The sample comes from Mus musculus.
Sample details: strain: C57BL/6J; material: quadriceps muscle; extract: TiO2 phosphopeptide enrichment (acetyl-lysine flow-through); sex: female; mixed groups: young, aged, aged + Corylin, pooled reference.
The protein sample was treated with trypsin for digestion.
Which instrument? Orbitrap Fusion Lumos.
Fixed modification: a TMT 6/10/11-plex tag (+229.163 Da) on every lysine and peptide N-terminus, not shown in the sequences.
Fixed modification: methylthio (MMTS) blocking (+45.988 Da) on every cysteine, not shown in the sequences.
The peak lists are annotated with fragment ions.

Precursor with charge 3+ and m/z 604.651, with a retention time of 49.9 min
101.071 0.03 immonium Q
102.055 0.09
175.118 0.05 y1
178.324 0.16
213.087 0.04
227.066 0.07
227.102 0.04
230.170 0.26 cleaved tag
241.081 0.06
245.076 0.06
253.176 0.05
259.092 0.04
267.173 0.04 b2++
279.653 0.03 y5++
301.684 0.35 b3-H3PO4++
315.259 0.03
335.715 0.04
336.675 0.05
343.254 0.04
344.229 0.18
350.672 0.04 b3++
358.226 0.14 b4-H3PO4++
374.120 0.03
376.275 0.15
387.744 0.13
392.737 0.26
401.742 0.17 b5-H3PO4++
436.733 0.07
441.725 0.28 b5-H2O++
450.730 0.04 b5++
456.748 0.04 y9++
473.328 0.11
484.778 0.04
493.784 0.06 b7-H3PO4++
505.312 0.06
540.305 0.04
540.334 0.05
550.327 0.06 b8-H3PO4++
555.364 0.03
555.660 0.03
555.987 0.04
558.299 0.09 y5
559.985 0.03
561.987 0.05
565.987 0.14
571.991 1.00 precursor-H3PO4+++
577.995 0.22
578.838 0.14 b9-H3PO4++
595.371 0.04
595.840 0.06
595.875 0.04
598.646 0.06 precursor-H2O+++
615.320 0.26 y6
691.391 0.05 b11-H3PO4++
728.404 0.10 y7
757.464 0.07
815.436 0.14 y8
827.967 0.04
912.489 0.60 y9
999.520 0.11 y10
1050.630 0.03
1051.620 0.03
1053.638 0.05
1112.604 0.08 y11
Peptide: RFS[+79.9663]LSPSLGPQASR
Probability correct: 0.99
Chemical formula: C73[13C]4H128N22[15N]O25P
Theoretical neutral mass: 1810.9294 Da
Backbone bonds with an ion: 9 of 13
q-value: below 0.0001
Neutral mass: 1810.931 Da